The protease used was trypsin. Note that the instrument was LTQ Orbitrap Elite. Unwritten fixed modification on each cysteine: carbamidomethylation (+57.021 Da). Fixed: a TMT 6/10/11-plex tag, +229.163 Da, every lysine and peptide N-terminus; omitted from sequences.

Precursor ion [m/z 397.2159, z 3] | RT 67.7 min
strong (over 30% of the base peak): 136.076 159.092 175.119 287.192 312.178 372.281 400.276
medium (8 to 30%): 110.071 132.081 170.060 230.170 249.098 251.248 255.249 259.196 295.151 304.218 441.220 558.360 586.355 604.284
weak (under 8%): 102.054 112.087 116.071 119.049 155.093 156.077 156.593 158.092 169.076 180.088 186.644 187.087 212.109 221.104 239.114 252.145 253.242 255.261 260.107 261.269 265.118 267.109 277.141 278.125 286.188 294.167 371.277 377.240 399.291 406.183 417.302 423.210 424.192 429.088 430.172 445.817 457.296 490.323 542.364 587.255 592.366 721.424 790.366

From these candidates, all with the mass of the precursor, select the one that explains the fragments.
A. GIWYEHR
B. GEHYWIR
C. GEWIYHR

(A)
b and y ions with a match: 9 for A, 2 for B and 4 for C.

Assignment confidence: very high
Fragment assignments: imm W (159.092), a2 (372.281), b1 (287.192), imm Y (136.076), b2 (400.276), y2 (312.178), y1 (175.119), y3 (441.220), y4 (604.284), a3 (558.360), imm H (110.071), y2-NH3 (295.151), cleaved tag (230.170), b3 (586.355), a1 (259.196), EH-H2O internal (249.098), EH internal (267.109), y3-H2O (423.210), y1-NH3 (158.092), y3-NH3 (424.192), y5 (790.366), y2++ (156.593), YEH internal (430.172), imm E (102.054), y4-NH3 (587.255), imm R-NH3 (112.087), y3-H2O++ (212.109), y2-H2O (294.167), EH-CO internal (239.114)